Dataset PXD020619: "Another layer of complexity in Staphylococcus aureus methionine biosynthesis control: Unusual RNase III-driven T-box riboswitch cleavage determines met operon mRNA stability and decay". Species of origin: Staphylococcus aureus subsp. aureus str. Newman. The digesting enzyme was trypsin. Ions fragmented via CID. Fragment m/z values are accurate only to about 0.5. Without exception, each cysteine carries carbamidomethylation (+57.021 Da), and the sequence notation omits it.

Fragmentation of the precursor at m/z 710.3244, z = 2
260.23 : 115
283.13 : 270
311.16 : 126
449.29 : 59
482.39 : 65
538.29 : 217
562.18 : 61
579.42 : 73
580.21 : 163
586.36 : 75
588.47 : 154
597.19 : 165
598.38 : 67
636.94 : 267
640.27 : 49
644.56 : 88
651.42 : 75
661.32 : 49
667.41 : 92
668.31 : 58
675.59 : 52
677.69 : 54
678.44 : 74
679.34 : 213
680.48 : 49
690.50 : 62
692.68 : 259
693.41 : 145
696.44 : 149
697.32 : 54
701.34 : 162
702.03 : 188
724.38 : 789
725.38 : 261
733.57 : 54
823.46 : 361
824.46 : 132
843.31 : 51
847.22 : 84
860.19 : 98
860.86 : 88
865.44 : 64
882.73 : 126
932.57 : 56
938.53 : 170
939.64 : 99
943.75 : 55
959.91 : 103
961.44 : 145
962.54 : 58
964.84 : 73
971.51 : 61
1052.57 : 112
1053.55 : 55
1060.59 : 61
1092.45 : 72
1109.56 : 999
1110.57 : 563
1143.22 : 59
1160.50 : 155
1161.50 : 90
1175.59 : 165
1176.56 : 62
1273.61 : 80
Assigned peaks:
| m/z | ion |
|---|---|
| 260.23 | y2 +IK |
| 538.29 | y4 +YD |
| 667.41 | y5 +E |
| 724.38 | y6 +G |
| 823.46 | y7 +V |
| 938.53 | y8 +D |
| 1052.57 | y9 +N |
| 1109.56 | y10 +G |
| 636.94 | y11²⁺ +Y |
| 311.16 | b2 +FY |
| 597.19 | b5 +GND |
| 696.44 | b6 +V |
| 1160.50 | b10 |
| 1273.61 | b11 +I |
| 1092.45 | y10-NH3 |
| 580.21 | b5-NH3 |
| 678.44 | b6-H2O |
| 679.34 | b6-NH3 |
| 865.44 | b8-NH3 |
| 283.13 | a2 |
| 701.34 | parent-H2O²⁺ |
| 598.38 | b5 isotope |
| 680.48 | b6-NH3 isotope |
| 697.32 | b6 isotope |
| 725.38 | y6 isotope |
| 824.46 | y7 isotope |
| 939.64 | y8 isotope |
| 1053.55 | y9 isotope |
| 1110.57 | y10 isotope |
| 1161.50 | b10 isotope |
First choice: FYGNDVGEYDIK (very high)
Modified residues: none; Formula: C65H90N14O22; Calculated monoisotopic mass: 1418.6354 Da; Precursor error: -0.8 ppm; Measured neutral mass: 1418.634 Da